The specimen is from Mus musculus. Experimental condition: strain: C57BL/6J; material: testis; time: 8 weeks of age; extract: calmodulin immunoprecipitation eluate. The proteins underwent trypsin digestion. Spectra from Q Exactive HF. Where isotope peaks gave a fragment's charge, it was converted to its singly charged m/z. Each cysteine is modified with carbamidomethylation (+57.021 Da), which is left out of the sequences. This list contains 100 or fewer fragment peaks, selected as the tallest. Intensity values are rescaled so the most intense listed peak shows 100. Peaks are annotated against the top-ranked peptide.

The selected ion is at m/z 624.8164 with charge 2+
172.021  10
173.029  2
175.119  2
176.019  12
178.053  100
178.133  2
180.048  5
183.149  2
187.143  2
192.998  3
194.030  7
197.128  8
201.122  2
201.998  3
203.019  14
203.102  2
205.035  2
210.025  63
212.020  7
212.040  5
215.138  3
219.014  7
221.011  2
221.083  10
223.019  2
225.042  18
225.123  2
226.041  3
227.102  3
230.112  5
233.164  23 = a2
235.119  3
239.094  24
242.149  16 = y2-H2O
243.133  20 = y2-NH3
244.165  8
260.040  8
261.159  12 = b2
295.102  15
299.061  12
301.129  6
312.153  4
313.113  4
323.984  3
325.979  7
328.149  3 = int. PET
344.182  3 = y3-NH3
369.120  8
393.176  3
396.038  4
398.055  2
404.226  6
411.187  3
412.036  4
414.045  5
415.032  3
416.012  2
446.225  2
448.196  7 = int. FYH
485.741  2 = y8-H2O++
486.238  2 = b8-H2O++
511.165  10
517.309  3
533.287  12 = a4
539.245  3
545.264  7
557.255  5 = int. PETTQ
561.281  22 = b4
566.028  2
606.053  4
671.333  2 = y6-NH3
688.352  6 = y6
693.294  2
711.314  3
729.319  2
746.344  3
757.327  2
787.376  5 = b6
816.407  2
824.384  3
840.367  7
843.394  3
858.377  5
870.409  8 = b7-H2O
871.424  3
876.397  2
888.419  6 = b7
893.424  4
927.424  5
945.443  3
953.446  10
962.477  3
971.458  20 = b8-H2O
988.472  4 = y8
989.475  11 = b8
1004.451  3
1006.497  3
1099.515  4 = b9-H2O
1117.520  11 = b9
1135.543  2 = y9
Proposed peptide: IFYHPETTQL [very strong]
Calculated mass: 1247.6186 Da
Share of listed intensity explained: 27%
Bonds covered: 7 of 9
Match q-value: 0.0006
Observed mass: 1247.618 Da
Termini: one end was not made by the enzyme